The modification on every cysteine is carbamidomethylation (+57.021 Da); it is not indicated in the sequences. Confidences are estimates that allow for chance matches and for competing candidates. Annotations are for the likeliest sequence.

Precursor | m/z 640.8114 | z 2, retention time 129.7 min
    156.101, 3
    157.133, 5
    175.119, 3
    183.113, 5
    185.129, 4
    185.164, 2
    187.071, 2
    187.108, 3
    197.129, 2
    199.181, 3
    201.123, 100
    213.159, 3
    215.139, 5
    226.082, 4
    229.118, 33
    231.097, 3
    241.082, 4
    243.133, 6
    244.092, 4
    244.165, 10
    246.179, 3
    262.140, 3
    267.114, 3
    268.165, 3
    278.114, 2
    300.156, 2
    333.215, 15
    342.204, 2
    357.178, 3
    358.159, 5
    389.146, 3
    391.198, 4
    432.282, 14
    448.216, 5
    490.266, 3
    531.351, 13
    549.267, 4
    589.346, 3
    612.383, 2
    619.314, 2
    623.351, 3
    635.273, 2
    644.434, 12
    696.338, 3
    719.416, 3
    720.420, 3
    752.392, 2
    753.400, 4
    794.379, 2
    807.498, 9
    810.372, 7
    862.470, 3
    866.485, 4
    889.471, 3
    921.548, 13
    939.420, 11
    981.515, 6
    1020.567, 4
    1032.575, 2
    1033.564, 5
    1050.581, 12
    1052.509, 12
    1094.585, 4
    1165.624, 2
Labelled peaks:
* 201.123 = a2
* 229.118 = b2
* 1052.509 = y8
* 939.420 = y7
* 810.372 = y6
* 243.133 = internal-IE
* 215.139 = internal-IE-CO
* 448.216 = y3
* 244.092 = internal-EN
* 549.267 = y4
* 226.082 = internal-EN-H2O
* 696.338 = y5
* 262.140 = y2
* 357.178 = internal-IEN
* 342.204 = b3
Assignment: DIIENFTWDK (confidence 99%)
Elemental formula: C59H85N13O19 | Monoisotopic mass: 1279.6085 Da | Explained intensity: 47% | Backbone bonds with an ion: 7 of 9 | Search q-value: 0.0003 | Source protein: Glycosyl transferase family 1 domain-containing protein (aq_1080, O67173) | Precursor neutral mass: 1279.608 Da | Order not fixed by the main ion series: D1-I2, D9-K10

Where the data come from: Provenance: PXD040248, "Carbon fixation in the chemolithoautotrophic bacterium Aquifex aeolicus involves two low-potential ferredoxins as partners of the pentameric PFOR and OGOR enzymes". Biological source: Aquifex aeolicus. The sample was digested using trypsin. Instrument: Q Exactive (fragmentation by HCD).